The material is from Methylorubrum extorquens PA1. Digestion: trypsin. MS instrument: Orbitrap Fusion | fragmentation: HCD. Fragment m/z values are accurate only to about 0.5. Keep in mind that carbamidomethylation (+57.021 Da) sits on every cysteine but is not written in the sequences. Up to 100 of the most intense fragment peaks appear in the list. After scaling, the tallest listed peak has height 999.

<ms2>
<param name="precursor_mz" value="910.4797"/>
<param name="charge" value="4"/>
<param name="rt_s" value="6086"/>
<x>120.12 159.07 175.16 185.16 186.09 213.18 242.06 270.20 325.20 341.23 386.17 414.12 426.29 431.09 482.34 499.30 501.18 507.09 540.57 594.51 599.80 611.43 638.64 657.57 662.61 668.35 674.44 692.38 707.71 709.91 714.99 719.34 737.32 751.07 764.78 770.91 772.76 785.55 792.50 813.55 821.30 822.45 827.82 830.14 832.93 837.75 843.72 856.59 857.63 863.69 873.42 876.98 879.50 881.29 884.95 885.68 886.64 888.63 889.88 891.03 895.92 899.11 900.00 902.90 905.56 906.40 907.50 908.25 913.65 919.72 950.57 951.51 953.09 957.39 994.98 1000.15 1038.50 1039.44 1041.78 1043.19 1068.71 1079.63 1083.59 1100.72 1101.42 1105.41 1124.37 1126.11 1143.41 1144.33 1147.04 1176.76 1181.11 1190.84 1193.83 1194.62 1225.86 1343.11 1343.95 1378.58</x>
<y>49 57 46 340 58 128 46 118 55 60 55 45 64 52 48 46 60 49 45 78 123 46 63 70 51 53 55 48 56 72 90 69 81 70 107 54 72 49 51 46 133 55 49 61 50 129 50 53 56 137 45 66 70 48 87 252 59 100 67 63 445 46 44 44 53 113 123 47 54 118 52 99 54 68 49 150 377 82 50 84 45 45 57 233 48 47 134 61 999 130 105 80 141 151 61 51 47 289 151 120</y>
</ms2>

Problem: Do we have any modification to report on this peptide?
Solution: None.

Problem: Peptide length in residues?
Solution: The peptide has 34 residues.

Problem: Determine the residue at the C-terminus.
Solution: Residue: arginine (R).

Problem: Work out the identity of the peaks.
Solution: 1143.41 y32+++, 895.92 y25+++, 1038.50 y29+++, 185.16 a2+, 1343.11 y25++, 1000.15 b19++ or y28+++, 1181.11 y22-H2O++ or y33+++, 821.30 y15++, 213.18 b2+, 599.80 y11++, 1378.58 y26++, 270.20 b3+, 764.78 y21+++ or y14++, 1147.04 y21++, 714.99 y13++, 884.95 y16++, 879.50 b17++, 341.23 b4+, 159.07 immonium W, 325.20 y3-H2O+, 1041.78 y19++, 120.12 immonium F, 1225.86 y23++, 175.16 y1+, 1079.63 y10-H2O+

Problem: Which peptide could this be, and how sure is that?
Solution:
#1 VLGAWDEIAPHASPLAELQIVDDTGSLFRPPPAR (very high)